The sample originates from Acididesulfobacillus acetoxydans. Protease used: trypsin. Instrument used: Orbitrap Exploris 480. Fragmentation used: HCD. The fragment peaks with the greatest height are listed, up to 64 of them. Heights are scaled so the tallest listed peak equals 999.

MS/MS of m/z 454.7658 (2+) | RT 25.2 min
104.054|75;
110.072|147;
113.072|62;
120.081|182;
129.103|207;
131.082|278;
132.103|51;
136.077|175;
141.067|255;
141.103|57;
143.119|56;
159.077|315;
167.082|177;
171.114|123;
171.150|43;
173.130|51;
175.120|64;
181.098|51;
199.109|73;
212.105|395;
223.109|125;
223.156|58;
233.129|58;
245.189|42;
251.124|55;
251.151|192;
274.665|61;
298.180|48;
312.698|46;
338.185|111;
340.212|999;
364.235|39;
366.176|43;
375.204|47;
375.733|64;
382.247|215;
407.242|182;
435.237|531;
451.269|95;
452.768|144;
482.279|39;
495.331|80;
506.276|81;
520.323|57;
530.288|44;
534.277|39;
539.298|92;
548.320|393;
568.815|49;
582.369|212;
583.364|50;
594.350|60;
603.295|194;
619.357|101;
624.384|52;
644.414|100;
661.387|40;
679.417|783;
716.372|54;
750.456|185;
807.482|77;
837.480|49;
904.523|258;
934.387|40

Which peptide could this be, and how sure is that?
ASAPSLHIL
Confidence: secure, 99%

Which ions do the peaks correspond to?
132.103 -> y1; 245.189 -> y2; 382.247 -> y3; 495.331 -> y4; 582.369 -> y5; 679.417 -> y6; 340.212 -> y6²⁺; 750.456 -> y7; 375.733 -> y7²⁺; 837.480 -> y8; 159.077 -> b2; 364.235 -> y3-H2O; 141.067 -> b2-H2O; 212.105 -> b3-H2O; 131.082 -> a2; 223.156 -> internal LH-CO; 251.151 -> internal LH; 298.180 -> internal PSL; 338.185 -> internal SLH; 435.237 -> internal PSLH; 451.269 -> internal SLHI; 548.320 -> internal PSLHI; 110.072 -> imm H

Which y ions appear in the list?
y1, y2, y3, y4, y5, y6, y7 and y8.

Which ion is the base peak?
The identity of the m/z 340.212 peak is y6²⁺: the last 6 residues (PSLHIL), charge 2+.